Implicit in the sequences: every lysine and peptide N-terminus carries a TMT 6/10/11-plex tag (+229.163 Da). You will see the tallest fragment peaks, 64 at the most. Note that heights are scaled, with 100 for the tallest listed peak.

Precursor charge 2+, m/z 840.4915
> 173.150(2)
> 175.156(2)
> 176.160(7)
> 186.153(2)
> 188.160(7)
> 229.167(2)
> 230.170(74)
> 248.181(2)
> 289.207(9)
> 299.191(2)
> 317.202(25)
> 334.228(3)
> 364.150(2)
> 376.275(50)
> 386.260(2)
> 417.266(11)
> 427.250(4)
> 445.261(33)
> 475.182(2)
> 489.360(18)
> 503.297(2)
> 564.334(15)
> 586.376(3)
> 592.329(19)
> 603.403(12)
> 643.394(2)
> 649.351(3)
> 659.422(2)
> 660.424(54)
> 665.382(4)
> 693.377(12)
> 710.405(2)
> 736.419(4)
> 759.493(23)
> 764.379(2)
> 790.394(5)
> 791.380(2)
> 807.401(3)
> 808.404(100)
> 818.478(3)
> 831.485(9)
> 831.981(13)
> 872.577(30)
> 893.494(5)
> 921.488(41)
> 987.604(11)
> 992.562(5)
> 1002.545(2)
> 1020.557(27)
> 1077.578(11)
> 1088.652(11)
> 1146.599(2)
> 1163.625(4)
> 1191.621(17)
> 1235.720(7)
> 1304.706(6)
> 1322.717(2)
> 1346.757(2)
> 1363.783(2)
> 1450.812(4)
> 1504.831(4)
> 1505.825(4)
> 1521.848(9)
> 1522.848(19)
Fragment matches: y(1) = 376.275; y(2) = 489.360; y(3) = 603.403; y(4) = 660.424; y(5) = 759.493; y(6) = 872.577; y(7) = 987.604; y(8) = 1088.652; y(9) = 1235.720; y(10) = 1363.783; b(1) = 317.202; b(2) = 445.261; b(3) = 592.329; b(4) = 693.377; b(5) = 808.404; b(6) = 921.488; b(7) = 1020.557; b(8) = 1077.578; b(9) = 1191.621; b(10) = 1304.706; y(3)-17 = 586.376; y(4)-17 = 643.394; y(10)-17 = 1346.757; b(2)-18 = 427.250; b(5)-18 = 790.394; b(5)-17 = 791.380; b(7)-18 = 1002.545; a(1) = 289.207; a(2) = 417.266; a(3) = 564.334; a(4) = 665.382; a(6) = 893.494; a(7) = 992.562; a(9) = 1163.625; precursor-18^2+ = 831.485; precursor-17^2+ = 831.981; internal-FTD = 364.150; tag ion = 230.170
Leading candidate: SQFTDLVGNIK
Certainty: very strong
Modified residues: only the fixed ones
Chemical formula: C70[13C]8H128N16[15N]2O22
Monoisotopic mass: 1678.9660 Da
Error: +1.5 ppm
Intensity explained: 87%
Bonds covered: 10 of 10
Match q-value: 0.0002
Protein: Chitinase-like protein Idgf1 (Idgf1, Q8MM24)
Position in protein: 189-199
Organism: Drosophila melanogaster
Order not fixed by the main ion series: none

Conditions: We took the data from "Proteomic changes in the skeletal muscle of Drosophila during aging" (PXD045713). The biological source of the sample is Drosophila melanogaster. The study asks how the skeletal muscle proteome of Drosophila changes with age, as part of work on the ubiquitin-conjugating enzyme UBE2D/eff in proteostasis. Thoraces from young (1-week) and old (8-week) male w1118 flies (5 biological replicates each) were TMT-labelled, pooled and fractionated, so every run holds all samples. Sample details: run type: fraction series; strain: w1118; material: thorax (skeletal muscle), male; mixed conditions: age 1 week and 8 weeks; fraction: 2. enzyme=trypsin. Run on Orbitrap Fusion, fragmented with HCD.